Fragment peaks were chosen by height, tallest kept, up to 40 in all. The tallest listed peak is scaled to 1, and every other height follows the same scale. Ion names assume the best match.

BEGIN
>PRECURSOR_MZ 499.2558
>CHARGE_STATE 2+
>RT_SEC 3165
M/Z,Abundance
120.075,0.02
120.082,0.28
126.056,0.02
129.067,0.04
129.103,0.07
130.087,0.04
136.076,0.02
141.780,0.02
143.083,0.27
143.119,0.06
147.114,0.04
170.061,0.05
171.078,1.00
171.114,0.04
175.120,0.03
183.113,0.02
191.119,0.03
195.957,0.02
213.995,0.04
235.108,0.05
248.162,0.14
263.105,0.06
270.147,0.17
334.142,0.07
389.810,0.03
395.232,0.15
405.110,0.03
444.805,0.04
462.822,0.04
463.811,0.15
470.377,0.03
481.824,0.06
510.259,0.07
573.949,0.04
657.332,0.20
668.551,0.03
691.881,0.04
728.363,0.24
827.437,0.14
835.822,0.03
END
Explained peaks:
120.082 → F immonium
129.103 → y1-H2O
130.087 → y1-NH3
143.083 → a1
143.119 → int VA-CO
147.114 → y1
171.078 → b1
171.114 → int VA
235.108 → int FD-CO
248.162 → y2
263.105 → int FD
270.147 → b2
334.142 → int AFD
395.232 → y3
510.259 → y4
657.332 → y5
728.363 → y6
827.437 → y7
Best match: (ac)-QVAFDFTK
Certainty: very high
Modifications: acetylation on the N-terminus
Chemical formula: C47H68N10O14
Precursor mass error: +5.4 ppm
Bonds covered: 7 of 7
Taxon: Homo sapiens
Neutral mass: 996.497 Da

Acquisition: Derived from Homo sapiens. enzyme=trypsin. The fragments were produced by HCD.